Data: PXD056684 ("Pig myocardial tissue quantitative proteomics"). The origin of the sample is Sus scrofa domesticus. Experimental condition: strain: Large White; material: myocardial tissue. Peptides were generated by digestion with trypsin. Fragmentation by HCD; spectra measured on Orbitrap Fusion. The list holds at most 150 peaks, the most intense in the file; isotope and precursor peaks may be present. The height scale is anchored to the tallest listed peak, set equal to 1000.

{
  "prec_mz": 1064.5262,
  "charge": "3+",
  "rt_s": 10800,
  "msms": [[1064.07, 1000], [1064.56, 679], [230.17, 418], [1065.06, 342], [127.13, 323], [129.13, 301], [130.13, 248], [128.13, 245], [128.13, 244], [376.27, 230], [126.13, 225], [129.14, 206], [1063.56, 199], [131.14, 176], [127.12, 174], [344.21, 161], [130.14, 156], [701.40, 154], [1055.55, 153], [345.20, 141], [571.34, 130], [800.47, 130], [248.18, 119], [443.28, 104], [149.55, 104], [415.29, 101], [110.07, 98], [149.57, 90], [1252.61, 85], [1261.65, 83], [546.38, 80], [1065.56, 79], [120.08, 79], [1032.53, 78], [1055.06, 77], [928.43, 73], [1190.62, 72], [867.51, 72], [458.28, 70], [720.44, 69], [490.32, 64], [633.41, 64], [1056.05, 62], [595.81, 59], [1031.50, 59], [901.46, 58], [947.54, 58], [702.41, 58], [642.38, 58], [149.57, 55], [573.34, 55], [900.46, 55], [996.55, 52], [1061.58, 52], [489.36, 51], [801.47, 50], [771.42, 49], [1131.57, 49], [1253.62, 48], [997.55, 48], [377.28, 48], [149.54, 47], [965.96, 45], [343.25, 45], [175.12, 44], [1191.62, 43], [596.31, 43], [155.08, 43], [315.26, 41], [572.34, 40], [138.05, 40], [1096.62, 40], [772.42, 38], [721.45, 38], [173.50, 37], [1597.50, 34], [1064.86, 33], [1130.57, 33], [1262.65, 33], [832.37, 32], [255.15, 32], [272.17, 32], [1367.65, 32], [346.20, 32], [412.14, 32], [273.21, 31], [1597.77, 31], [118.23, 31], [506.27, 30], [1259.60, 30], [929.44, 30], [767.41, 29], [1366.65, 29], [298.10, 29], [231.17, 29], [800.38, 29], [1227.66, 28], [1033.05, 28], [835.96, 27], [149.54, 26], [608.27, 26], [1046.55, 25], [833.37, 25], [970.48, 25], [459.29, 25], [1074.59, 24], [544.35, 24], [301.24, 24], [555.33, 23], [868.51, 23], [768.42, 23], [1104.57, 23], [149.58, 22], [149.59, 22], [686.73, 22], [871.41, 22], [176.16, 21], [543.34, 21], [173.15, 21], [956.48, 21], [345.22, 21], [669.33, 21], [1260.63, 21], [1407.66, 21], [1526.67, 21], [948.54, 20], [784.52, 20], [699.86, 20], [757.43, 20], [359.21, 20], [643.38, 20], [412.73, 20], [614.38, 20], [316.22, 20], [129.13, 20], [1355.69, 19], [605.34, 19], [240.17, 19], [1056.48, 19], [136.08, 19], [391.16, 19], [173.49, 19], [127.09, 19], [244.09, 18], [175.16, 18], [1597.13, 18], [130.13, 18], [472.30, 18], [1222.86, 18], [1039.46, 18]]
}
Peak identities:
110.07: immonium H
120.08: immonium F
126.13: reporter ion
127.12: reporter ion
127.13: reporter ion
128.13: reporter ion
128.13: reporter ion
129.13: reporter ion
129.13: reporter ion
129.14: reporter ion
130.13: reporter ion
130.13: reporter ion
130.14: reporter ion
131.14: reporter ion
136.08: immonium Y
175.12: y1
230.17: tag ion
231.17: tag ion iso1
255.15: y2-NH3
272.17: y2
315.26: a1
343.25: b1
391.16: internal-FNE
412.14: internal-HC[Carbamidomethyl]N
506.27: y4
555.33: b3-H2O
573.34: b3
669.33: y5
701.40: b4
702.41: b4 iso1
800.38: y6
800.47: b5
801.47: b5 iso1
832.37: y14++
871.41: y7
928.43: y8
929.44: y8 iso1
947.54: b6
948.54: b6 iso1
965.96: y17++
970.48: b15++
1039.46: y9-NH3
1056.48: y9
1061.58: b7
1190.62: b8
1191.62: b8 iso1
1252.61: y11
1253.62: y11 iso1
1261.65: b9
1262.65: b9 iso1
1366.65: y12
1367.65: y12 iso1
1526.67: y13
ID: [TMT6plex]-LTEQVFNEAPGIHC[Carbamidomethyl]NPVQGAMYSFPR
Confidence: 0.99
Alternatives: none found
Modified residues: a TMT 6/10/11-plex tag on the N-terminus and carbamidomethylation on C14; Calculated monoisotopic mass: 3190.5531 Da; Error: +1.1 ppm; Intensity explained: 42%; Bond coverage: 20 of 25; Observed mass: 3190.557 Da; Order not shown by the fragments: T2-E3, P10-I12, P16-V17, S23-F24
Probably co-isolated: [TMT6plex]-NVQAEEMVEFSSGLK[TMT6plex], 2+, precursor 1063.56. Ions: y1 376.27, b2 443.28, y2 489.36, y3 546.38, b3 571.34, y4 633.41, b4 642.38, y5 720.44, b5 771.42, y6 867.51, b6 900.46, y7 996.55, b7 1031.50, b8 1130.57, b9 1259.60